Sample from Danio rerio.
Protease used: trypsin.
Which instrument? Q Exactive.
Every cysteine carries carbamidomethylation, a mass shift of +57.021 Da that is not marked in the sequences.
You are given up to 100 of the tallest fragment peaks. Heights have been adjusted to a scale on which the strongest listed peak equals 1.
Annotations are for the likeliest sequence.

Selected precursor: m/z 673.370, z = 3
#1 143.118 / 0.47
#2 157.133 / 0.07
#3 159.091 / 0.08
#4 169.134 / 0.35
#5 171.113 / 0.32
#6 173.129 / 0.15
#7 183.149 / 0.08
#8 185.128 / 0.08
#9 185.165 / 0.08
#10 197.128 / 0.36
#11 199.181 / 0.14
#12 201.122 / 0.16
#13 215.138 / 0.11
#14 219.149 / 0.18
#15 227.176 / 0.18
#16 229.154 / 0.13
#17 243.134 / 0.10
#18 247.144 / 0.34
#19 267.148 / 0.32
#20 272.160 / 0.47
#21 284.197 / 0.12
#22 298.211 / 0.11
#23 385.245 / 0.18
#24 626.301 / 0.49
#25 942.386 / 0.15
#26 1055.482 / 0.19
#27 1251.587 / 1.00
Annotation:
942.39	y7
1055.48	y8 +L
1251.59	y10 +PV
626.30	y10²⁺
171.11	b2 +GI
284.20	b3 +I
143.12	a2
157.13	internal AL-CO
169.13	internal VP-CO
173.13	internal IS-CO
185.13	internal AL
197.13	internal VP
199.18	internal II-CO
201.12	internal IS
215.14	internal LE-CO
227.18	internal II
243.13	internal LE
272.16	internal ISA
298.21	internal ALL
385.25	internal IISA
Best candidate: GIISALLVPVLEEEHNER, probability 90%
Calculated mass: 2017.0844 Da; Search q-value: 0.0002; Protein: Apolipoprotein B-100 (apoba, A0A8N7T7N7); Residues: 150-167; Protein's organism: Danio rerio; Precursor neutral mass: 2017.088 Da; Residues whose order the peaks leave open: G1-I2, S4-V8, P9-V10, E12-R18